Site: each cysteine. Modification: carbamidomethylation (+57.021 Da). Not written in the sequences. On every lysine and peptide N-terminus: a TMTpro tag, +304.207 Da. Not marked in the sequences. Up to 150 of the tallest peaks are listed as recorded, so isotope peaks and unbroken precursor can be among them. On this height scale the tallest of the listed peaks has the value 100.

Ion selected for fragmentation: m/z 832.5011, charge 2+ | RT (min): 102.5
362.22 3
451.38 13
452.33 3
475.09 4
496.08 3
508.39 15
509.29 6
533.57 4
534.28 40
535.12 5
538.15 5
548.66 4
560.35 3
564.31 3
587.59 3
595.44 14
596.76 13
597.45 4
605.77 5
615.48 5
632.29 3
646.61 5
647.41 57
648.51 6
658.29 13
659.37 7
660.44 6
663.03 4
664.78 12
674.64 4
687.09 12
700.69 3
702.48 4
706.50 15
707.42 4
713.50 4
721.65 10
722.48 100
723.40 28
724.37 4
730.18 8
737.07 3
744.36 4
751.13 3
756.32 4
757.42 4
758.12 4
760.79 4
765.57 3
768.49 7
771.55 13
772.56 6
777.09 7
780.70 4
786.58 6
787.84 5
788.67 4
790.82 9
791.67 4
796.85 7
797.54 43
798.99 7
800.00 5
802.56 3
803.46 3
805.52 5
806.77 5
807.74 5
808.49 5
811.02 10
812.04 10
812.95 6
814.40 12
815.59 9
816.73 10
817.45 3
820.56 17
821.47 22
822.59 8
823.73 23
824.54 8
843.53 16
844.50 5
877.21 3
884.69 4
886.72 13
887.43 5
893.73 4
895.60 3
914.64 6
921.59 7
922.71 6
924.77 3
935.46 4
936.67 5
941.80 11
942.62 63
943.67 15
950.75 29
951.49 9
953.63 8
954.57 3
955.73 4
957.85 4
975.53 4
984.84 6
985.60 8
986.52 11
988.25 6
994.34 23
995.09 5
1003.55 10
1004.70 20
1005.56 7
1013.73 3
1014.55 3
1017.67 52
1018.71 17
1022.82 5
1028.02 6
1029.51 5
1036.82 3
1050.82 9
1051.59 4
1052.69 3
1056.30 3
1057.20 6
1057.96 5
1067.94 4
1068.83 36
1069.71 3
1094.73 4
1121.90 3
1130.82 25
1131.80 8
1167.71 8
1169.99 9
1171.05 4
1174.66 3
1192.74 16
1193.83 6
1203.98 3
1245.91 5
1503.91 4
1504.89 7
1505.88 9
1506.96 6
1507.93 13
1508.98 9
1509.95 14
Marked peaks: 451.38 [y1 +K], 722.48 [y4 +PSS], 821.47 [y5 +V], 1017.67 [y7 +PV], 1130.82 [y8 +L], 534.28 [b2 +ND], 647.41 [b3 +L], 744.36 [b4 +P], 843.53 [b5 +V], 942.62 [b6 +V], 823.73 [precursor-18^2], 452.33 [y1+i], 535.12 [b2+i], 648.51 [b3+i], 723.40 [y4+i], 822.59 [y5+i], 844.50 [b5+i], 943.67 [b6+i], 1018.71 [y7+i], 1131.80 [y8+i]
Matches:
1. NDLPVVPSSK - confident, 99%
Modified residues: only the fixed ones
Calculated monoisotopic mass: 1662.9802 Da
Mass error: +4.5 ppm
Matched intensity: 35%
Backbone bonds with an ion: 6 of 9
Source protein: Tyrosine-protein phosphatase non-receptor type 13 (PTPN13, Q12923)
Protein positions: 1965-1974
Taxon: Homo sapiens
Observed mass: 1662.988 Da
Order not fixed by the main ion series: N1-D2, P7-S9

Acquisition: The sample material stems from Homo sapiens. The sample: strain: HEK293A; material: cells; extract: streptavidin pulldown of biotinylated proteins; multiplexed conditions: Galphaq(Q209L)-TurboID, Galphaq(wild type)-TurboID, TurboID-CaaX control. Proteins were subjected to digestion with trypsin. The instrument was Orbitrap Fusion, and the fragmentation method was CID. Fragment masses are of low resolution, good to about 0.5 m/z.